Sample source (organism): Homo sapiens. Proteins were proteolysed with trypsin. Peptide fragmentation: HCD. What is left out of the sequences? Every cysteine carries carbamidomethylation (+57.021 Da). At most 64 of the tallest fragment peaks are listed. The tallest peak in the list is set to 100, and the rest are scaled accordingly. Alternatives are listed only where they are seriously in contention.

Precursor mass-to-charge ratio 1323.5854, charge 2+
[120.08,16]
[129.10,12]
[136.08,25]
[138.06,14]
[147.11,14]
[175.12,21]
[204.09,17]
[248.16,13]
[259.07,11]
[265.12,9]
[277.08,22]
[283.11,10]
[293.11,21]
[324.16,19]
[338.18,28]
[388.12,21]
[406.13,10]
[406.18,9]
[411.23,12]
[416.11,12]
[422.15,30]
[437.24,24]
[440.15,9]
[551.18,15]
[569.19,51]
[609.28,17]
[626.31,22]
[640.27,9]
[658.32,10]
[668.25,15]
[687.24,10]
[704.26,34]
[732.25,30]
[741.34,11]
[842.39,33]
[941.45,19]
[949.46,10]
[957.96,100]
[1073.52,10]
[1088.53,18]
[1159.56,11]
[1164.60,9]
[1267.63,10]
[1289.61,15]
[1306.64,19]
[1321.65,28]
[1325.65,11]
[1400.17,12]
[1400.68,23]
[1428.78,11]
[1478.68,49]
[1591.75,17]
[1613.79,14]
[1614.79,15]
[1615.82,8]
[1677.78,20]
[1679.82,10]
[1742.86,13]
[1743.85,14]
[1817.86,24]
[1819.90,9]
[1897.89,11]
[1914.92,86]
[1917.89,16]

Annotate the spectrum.
y1 147.11, y2 248.16, y3 411.23, y5 626.31, y6 741.34, y7 842.39, y8 941.45, y9 1088.53, y10 1159.56, y11 1306.64, y13 1478.68, y14 1591.75, y16 1817.86, y17 1914.92, y17++ 957.96, b2 293.11, b3 422.15, b4 569.19, b5 732.25, y1-H2O 129.10, y5-NH3 609.28, y11-NH3 1289.61, y17-NH3 1897.89, b4-H2O 551.18, b5-CH4SO 668.25, a2 265.12, a5 704.26, internal-EM(+15.99)-H2O 259.07, internal-EM(+15.99) 277.08, internal-PPE 324.16, internal-EEM(+15.99)-H2O 388.12, internal-EEM(+15.99) 406.13, internal-PPEI 437.24, imm. F 120.08, imm. Y 136.08

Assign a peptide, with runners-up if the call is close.
YEEM(+15.99)YPPEIGDFAFVTDNTYTK - 0.99

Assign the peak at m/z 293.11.
Ion: b2. m/z: 293.11. Corresponds to the first 2 residues (YE), charge 1+.